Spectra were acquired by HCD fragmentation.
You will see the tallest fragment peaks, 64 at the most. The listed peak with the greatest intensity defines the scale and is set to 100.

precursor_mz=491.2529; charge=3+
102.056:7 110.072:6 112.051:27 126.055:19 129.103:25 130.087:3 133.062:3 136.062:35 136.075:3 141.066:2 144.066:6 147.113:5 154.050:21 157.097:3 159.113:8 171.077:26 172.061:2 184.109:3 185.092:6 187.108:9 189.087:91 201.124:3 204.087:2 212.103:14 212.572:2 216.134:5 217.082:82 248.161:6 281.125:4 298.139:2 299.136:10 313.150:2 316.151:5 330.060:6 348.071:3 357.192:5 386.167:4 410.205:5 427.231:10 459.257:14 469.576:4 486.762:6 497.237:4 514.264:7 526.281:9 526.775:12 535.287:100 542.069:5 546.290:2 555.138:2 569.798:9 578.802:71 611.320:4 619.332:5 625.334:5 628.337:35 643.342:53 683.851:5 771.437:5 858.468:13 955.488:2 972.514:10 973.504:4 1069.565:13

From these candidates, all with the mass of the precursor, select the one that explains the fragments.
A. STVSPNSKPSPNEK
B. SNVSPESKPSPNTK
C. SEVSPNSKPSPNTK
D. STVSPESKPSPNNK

SEVSPNSKPSPNTK, listed as C.

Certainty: firm, 99%
Assigned peaks: 147.113 y1, 248.161 y2, 459.257 y4, 546.290 y5, 643.342 y6, 771.437 y7, 858.468 y8, 972.514 y9, 486.762 y9++, 1069.565 y10, 535.287 y10++, 578.802 y11++, 628.337 y12++, 217.082 b2, 316.151 b3, 129.103 y1-H2O, 130.087 y1-NH3, 625.334 y6-H2O, 955.488 y9-NH3, 526.281 y10-H2O++, 526.775 y10-NH3++, 569.798 y11-H2O++, 619.332 y12-H2O++, 683.851 y13-H2O++, 298.139 b3-H2O, 189.087 a2, 157.097 internal SP-CO, 159.113 internal VS-CO, 184.109 internal PN-CO, 185.092 internal SP, 187.108 internal VS, 212.103 internal PN, 216.134 internal SK, 281.125 internal SPN-H2O, 299.136 internal SPN, 313.150 internal PNT, 386.167 internal SPNS, 427.231 internal PNSK, 497.237 internal PSPNT, 611.320 internal PNSKPS, 102.056 immonium E